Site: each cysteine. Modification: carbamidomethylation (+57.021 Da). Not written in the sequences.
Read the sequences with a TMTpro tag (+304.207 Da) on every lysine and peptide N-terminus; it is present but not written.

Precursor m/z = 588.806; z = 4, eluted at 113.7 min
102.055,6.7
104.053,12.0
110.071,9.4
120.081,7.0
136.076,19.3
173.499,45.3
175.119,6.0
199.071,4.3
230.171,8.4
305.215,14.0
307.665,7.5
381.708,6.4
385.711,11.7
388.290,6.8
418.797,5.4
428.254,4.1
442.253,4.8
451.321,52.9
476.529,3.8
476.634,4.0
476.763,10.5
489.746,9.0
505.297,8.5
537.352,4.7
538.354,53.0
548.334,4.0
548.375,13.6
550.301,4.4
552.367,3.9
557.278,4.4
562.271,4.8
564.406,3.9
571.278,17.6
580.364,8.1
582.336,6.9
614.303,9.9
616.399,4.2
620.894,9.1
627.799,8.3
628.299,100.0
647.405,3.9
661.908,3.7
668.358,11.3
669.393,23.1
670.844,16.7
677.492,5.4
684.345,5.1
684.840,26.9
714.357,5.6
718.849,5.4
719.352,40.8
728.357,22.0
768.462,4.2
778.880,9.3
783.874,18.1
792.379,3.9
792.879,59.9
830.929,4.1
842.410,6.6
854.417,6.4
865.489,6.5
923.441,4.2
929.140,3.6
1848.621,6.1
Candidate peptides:
  GREDESYNISEVMSK (near certain, 99%)
Modifications: only the fixed ones | Molecular formula: C87[13C]14H164N22[15N]4O35S | Theoretical neutral mass: 2351.1924 Da | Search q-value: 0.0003 | Protein match: Lymphocyte-specific helicase (Hells, Q60848) | Location: 114-128 | Protein's organism: Mus musculus | Observed mass: 2351.195 Da
Annotated peaks: b8^2 628.299, b11^2 792.879, y2 538.354, y1 451.321, b10-18^2 719.352, b9^2 684.840, y3 669.393, b10^2 728.357, Imm-Y 136.076, b11-18^2 783.874, b7^2 571.278, whole tag 305.215, Imm-M 104.053, b6^2 489.746, Imm-E 102.055, b12^2 842.410, b4^2 381.708, b7-18^2 562.271, y4 768.462

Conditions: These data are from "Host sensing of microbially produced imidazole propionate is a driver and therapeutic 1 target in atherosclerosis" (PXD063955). The origin of the sample is Mus musculus. Digest: trypsin. The instrument in this experiment was Orbitrap Fusion; ions were fragmented by HCD.